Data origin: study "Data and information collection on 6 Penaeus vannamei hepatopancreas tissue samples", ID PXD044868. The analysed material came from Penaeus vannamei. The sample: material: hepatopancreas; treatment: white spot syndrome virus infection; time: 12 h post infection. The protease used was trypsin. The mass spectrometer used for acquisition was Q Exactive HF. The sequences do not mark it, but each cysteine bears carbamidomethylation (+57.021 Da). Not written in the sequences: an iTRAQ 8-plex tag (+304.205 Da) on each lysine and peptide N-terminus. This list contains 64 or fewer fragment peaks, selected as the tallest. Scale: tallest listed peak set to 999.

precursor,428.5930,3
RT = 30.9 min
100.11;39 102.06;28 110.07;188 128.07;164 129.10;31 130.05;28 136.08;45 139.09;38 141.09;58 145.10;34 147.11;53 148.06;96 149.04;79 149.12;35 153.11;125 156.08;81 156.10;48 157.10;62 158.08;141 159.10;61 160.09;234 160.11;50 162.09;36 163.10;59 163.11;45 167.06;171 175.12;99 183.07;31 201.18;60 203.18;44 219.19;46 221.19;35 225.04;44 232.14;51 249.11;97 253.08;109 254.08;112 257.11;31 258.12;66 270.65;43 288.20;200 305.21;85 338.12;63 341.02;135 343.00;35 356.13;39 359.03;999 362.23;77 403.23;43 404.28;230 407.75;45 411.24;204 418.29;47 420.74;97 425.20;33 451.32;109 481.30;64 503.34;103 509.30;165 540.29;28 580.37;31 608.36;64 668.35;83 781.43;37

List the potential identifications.
VLVGAHDLR - 0.95

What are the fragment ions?
y1 at 175.12, y2 at 288.20, y3 at 403.23, y4 at 540.29, y4(2+) at 270.65, y6 at 668.35, b1 at 404.28, Imm-H at 110.07

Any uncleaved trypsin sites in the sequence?
There are none.

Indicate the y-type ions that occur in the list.
y1, y2, y3, y4 and y6.